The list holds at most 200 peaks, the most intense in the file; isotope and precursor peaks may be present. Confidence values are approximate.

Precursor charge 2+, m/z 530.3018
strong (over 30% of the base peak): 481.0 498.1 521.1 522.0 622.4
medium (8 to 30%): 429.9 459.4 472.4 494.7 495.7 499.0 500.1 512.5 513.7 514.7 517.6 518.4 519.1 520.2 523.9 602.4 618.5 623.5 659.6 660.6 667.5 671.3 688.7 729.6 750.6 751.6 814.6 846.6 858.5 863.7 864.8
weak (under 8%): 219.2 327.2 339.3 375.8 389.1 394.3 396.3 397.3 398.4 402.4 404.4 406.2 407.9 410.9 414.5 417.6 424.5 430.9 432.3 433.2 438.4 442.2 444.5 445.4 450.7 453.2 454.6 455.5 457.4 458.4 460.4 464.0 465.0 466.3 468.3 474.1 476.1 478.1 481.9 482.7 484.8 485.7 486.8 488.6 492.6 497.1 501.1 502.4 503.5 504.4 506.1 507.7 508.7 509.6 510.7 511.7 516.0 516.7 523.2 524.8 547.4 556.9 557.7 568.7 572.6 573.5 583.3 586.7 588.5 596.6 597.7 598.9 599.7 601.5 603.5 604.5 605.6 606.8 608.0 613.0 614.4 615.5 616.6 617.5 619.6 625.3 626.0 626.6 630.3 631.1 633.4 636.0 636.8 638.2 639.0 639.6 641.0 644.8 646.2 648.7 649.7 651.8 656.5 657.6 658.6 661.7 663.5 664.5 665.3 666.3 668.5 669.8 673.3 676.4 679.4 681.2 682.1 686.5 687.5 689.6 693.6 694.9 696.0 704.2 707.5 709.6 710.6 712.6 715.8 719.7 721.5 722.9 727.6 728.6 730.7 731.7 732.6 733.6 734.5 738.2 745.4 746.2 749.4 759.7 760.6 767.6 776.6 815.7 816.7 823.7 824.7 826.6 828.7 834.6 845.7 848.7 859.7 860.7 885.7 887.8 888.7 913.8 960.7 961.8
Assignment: VPIQYGGLGR
Chance of being right: 98%
Other candidates: none in contention
PTMs: none
Error: +1.7 ppm
Bond coverage: 6 of 9
Precursor neutral mass: 1058.589 Da
Residues whose order the peaks leave open: G7-R10
Fragment matches:
* 402.4 = y(4)
* 459.4 = y(5)
* 622.4 = y(6)
* 750.6 = y(7)
* 863.7 = y(8)
* 481.0 = y(9)++
* 438.4 = b(4)
* 846.6 = y(8)-NH3
* 521.1 = prec-H2O++
* 460.4 = y(5) isotope
* 623.5 = y(6) isotope
* 751.6 = y(7) isotope
* 864.8 = y(8) isotope

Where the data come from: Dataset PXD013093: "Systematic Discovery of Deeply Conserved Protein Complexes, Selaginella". The sample under study is from Selaginella moellendorffii. Sample conditions: run type: fraction series; material: green tissue; extract: native protein extract, size exclusion chromatography; fraction: SEC fraction 23. Proteins were digested with trypsin. The instrument was Orbitrap Fusion Lumos. Fragment tolerance: 0.5 m/z.